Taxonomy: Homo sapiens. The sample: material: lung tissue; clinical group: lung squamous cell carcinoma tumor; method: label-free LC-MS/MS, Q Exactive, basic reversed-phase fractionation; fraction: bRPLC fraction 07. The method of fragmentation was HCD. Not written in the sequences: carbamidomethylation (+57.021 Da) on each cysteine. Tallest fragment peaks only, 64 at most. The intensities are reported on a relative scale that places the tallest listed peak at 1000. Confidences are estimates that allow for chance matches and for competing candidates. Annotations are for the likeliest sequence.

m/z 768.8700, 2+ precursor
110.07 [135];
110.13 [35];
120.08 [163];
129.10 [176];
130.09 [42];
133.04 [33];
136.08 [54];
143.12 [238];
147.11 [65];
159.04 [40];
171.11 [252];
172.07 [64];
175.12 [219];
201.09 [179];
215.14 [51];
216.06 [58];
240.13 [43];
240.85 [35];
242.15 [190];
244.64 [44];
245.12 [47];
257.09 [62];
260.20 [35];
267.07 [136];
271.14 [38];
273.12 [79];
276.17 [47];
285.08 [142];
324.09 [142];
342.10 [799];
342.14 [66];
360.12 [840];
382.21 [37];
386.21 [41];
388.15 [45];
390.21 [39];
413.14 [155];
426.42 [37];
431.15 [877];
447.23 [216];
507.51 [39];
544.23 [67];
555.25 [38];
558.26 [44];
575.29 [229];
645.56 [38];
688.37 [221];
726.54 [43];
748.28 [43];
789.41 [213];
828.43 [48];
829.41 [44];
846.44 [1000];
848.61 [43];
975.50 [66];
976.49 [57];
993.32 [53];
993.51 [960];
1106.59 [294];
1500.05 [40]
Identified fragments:
175.12 y1 +R
276.17 y2 +T
390.21 y3 +N
447.23 y4 +G
575.29 y5 +Q
688.37 y6 +L
789.41 y7 +T
846.44 y8 +G
993.51 y9 +F
1106.59 y10 +L
159.04 b1 +[Carbamyl]-D
216.06 b2 +G
360.12 b4 +SG
431.15 b5 +A
544.23 b6 +L
558.26 y5-NH3
386.21 y7-H2O++
828.43 y8-H2O
829.41 y8-NH3
975.50 y9-H2O
976.49 y9-NH3
285.08 b3-H2O
342.10 b4-H2O
413.14 b5-H2O
172.07 internal GN
215.14 internal TL
242.15 internal LQ
273.12 internal GNT
120.08 immonium F
Proposed sequence: [Carbamyl]-DGSGALFGTLQGNTR [0.90]
Modifications: carbamylation on the N-terminus
Theoretical neutral mass: 1535.7328 Da
Explained intensity: 76%
Bonds covered: 13 of 14
Protein match: Eukaryotic peptide chain release factor subunit 1 (ETF1, P62495)
Protein positions: 152-166
Order not fixed by the main ion series: S3-G4